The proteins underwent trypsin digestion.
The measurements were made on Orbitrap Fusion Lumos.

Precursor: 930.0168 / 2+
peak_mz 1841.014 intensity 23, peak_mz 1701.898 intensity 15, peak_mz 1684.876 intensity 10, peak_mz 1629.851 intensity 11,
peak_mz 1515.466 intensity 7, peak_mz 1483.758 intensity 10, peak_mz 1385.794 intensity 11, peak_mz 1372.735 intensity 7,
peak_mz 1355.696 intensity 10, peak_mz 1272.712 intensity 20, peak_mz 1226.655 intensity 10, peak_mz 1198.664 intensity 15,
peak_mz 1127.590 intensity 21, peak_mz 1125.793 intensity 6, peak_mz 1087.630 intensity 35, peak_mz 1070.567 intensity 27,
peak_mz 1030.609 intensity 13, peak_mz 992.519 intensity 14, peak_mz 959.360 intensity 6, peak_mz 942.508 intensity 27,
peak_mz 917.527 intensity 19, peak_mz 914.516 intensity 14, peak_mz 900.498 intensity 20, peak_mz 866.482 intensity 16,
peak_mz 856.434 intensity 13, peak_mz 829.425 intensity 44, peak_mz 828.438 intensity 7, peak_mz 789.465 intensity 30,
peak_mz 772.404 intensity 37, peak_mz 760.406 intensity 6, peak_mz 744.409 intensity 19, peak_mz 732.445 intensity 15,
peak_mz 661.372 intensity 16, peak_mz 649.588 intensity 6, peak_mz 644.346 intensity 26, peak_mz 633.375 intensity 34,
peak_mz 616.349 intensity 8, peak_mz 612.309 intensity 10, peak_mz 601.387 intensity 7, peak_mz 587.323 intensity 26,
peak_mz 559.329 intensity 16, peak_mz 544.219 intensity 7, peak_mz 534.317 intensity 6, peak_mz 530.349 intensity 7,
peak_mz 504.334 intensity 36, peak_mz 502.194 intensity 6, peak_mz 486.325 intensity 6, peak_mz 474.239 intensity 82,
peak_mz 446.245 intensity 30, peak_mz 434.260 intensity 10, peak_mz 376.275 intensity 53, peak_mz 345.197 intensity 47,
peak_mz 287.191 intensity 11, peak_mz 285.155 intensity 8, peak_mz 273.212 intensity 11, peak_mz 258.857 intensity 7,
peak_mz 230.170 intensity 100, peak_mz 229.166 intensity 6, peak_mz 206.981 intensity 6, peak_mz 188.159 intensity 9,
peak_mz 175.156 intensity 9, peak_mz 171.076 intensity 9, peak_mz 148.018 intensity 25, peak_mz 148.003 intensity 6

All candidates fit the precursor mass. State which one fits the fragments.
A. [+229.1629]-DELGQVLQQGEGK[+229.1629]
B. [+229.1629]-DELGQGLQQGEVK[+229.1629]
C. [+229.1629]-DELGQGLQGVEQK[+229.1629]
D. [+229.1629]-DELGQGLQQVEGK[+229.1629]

It's C: [+229.1629]-DELGQGLQGVEQK[+229.1629].

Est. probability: 99%
Assignments: whole tag at 230.170; internal QGV at 285.155; b1 at 345.197; y1 at 376.275; a2 at 446.245; b2 at 474.239; y2-H2O at 486.325; y2 at 504.334; a3 at 559.329; b3 at 587.323; y3-NH3 at 616.349; y3 at 633.375; b4 at 644.346; y4 at 732.445; a5 at 744.409; b5 at 772.404; y5 at 789.465; b6 at 829.425; y6-NH3 at 900.498; a7 at 914.516; y6 at 917.527; b7 at 942.508; y7 at 1030.609; b8 at 1070.567; y8 at 1087.630; b9 at 1127.590; y9-NH3 at 1198.664; b10 at 1226.655; y10 at 1272.712; b11 at 1355.696; y11 at 1385.794; b12 at 1483.758